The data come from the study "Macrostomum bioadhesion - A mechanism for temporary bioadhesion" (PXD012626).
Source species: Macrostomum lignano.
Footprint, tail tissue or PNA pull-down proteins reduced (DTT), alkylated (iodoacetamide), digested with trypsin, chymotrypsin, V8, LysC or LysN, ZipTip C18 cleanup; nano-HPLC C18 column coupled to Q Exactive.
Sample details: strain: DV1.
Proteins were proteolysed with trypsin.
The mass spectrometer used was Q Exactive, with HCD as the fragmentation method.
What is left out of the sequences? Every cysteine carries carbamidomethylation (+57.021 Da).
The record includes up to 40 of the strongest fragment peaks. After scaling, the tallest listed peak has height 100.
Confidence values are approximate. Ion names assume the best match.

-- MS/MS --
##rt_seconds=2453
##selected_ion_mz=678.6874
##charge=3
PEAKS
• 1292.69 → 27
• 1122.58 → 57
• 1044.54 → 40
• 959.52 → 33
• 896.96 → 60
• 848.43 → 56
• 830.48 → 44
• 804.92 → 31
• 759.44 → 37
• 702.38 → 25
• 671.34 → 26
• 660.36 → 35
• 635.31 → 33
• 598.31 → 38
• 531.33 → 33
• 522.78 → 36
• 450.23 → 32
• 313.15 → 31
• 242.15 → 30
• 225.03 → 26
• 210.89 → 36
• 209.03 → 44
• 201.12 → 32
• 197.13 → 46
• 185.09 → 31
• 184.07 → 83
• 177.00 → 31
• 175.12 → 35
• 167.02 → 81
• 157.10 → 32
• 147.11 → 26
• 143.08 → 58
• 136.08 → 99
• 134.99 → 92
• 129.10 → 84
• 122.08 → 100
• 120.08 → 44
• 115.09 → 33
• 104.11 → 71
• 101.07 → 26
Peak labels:
115.09 → a2
129.10 → y1-H2O
136.08 → immonium Y
143.08 → b2
147.11 → y1
242.15 → b3
313.15 → internal PSGA
531.33 → y4
598.31 → y17 3+
660.36 → y5
759.44 → y6
804.92 → y15 2+
830.48 → y7
848.43 → y16 2+
896.96 → y17 2+
959.52 → y8
1122.58 → y9
1292.69 → y11
Top hit: AAVPSGASTGIYEAVELRDK
Estimated confidence: very strong, 99%
Could also be: nothing close
Formula: C88H144N24O31; Precursor error: -1.3 ppm; Intensity explained: 45%; Cleavages seen: 12 of 19; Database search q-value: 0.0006; Measured neutral mass: 2033.040 Da; Order not shown by the fragments: G6-T9, G10-I11, L17-D19